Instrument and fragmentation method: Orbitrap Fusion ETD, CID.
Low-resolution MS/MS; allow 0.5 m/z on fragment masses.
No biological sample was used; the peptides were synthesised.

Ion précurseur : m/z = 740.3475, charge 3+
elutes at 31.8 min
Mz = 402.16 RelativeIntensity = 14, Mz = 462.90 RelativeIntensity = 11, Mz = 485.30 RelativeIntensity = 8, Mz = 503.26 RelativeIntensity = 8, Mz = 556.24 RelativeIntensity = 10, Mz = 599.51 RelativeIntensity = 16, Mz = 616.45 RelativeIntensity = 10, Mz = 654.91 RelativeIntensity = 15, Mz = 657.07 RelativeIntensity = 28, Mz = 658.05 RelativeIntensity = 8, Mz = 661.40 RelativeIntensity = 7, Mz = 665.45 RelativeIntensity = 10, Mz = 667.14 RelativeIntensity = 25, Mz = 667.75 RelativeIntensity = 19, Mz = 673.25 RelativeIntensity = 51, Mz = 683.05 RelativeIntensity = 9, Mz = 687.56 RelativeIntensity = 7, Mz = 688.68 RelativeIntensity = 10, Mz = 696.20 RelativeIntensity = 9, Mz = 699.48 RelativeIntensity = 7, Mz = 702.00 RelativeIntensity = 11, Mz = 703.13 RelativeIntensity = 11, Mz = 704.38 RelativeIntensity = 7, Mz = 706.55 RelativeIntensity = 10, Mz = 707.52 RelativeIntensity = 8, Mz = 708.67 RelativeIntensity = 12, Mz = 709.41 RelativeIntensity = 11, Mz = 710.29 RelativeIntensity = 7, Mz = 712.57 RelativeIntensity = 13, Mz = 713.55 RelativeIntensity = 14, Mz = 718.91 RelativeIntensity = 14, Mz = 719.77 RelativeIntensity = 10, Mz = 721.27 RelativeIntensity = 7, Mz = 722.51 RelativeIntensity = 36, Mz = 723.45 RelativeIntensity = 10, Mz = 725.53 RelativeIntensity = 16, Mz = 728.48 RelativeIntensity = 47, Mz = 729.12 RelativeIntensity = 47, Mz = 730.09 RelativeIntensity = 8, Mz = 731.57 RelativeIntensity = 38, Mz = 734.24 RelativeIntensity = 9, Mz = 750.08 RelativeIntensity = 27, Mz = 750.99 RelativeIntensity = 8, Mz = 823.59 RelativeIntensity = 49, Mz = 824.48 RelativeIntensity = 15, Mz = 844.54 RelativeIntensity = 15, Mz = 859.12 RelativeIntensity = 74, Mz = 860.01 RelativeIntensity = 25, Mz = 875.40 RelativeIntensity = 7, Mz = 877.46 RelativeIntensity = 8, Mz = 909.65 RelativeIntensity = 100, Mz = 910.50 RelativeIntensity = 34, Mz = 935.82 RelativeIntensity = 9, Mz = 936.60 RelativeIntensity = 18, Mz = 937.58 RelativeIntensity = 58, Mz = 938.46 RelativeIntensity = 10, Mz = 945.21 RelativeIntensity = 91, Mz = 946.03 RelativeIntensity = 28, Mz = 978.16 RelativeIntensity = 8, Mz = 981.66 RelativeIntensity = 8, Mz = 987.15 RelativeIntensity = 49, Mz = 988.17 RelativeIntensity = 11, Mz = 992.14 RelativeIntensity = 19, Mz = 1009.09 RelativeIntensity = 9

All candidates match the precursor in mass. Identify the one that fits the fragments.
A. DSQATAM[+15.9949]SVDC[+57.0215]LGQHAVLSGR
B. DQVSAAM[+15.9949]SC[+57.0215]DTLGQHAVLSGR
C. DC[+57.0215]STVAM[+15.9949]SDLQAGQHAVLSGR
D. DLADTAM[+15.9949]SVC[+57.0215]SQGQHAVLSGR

A. Matching b and y ions: 14 for A, 9 for B, 3 for C and 4 for D.

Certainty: almost certain
What each peak is:
462.90 y9++
599.51 y11++
657.07 y12++
706.55 y13++
750.08 y14++
823.59 y15++
859.12 y16++
909.65 y17++
945.21 y18++
1009.09 y19++
673.25 y19+++
402.16 b4+
503.26 b5+
721.27 b7+
485.30 b5-H2O+
556.24 b6-H2O+
704.38 b7-NH3+